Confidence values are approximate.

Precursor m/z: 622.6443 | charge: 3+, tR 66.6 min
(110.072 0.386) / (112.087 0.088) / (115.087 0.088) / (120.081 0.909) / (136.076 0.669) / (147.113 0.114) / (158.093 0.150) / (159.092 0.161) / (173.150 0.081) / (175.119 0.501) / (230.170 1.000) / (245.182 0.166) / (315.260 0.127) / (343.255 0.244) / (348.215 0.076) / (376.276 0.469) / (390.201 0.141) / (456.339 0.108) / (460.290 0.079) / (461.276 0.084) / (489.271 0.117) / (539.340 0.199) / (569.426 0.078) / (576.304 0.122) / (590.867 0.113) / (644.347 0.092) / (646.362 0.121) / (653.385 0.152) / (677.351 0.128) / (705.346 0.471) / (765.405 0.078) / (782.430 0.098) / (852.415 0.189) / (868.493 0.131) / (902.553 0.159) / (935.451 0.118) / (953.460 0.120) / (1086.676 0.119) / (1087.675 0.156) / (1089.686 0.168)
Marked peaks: 376.28 y1 +K(tmt) | 539.34 y2 +Y | 653.39 y3 +N | 782.43 y4 +E | 390.20 b1 +(tmt)-C(cam) | 489.27 b2 +V | 576.30 b3 +S | 705.35 b4 +E | 852.42 b5 +F | 953.46 b6 +T | 765.41 y4-NH3 | 935.45 b6-H2O | 461.28 a2 | 677.35 a4 | 120.08 imm(F) | 136.08 imm(Y) | 230.17 intact tag
First choice: (tmt)-C(cam)VSEFTMENYK(tmt)
Confidence: 0.99
Mass error: +0.3 ppm
Backbone bonds with an ion: 10 of 10
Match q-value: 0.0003
Organism: Drosophila melanogaster
Measured neutral mass: 1864.911 Da
Order not shown by the fragments: none

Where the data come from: Sample from Drosophila melanogaster. The sample: extract: iPOND streptavidin pull-down of EdU-labelled nascent chromatin; multiplexed conditions: EdU pulse and thymidine chase replicates. Peptides were generated by digestion with trypsin. The technique used to fragment the peptides was HCD.